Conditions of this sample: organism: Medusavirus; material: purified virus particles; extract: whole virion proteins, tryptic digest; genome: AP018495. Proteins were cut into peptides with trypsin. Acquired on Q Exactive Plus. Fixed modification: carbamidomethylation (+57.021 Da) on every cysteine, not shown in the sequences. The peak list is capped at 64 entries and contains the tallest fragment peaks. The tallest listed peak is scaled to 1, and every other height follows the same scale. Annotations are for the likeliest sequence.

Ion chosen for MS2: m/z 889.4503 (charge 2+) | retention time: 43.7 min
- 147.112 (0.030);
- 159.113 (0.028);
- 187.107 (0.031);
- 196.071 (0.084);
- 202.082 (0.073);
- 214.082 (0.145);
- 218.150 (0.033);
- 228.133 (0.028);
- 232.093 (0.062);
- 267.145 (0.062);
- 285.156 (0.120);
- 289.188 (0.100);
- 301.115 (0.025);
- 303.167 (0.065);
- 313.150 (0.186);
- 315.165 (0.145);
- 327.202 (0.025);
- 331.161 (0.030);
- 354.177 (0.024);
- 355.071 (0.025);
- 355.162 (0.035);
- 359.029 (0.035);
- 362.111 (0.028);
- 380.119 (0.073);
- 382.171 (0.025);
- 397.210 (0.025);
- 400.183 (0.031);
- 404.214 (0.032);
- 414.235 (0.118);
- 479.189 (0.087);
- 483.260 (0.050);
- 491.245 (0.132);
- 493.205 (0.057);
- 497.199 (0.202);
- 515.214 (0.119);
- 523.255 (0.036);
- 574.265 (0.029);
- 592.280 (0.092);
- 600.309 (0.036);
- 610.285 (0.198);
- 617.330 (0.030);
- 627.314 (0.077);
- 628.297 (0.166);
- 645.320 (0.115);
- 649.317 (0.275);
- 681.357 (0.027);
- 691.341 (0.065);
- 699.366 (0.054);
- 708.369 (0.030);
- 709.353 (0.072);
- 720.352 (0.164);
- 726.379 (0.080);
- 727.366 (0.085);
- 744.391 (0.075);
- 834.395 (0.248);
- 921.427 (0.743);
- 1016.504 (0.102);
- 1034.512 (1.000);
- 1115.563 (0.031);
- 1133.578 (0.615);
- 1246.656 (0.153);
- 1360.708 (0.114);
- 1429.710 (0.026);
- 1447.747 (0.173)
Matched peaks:
y1	147.112
y2	218.150
y3	289.188
y4	404.214
y5	491.245
y7	649.317
y8	720.352
y9	834.395
y10	921.427
y11	1034.512
y12	1133.578
y13	1246.656
y14	1360.708
y15	1447.747
b3	232.093
b4	331.161
b7	645.320
b8	744.391
y11-H2O	1016.504
y12-H2O	1115.563
b3-H2O	214.082
b4-H2O	313.150
b5-H2O	400.183
b6-NH3	515.214
b7-H2O	627.314
b7-NH3	628.297
b8-H2O	726.379
b8-NH3	727.366
a4	303.167
a7	617.330
internal-SV-CO	159.113
internal-SV	187.107
internal-SN	202.082
internal-NL	228.133
internal-SNL	315.165
internal-NLV	327.202
internal-VSNL	414.235
ID: GSSVSNLVISNAGTSDAAK - high, 99%
Modifications: none
Elemental formula: C72H124N22O30
Precursor error: +0.4 ppm
Explained intensity: 78%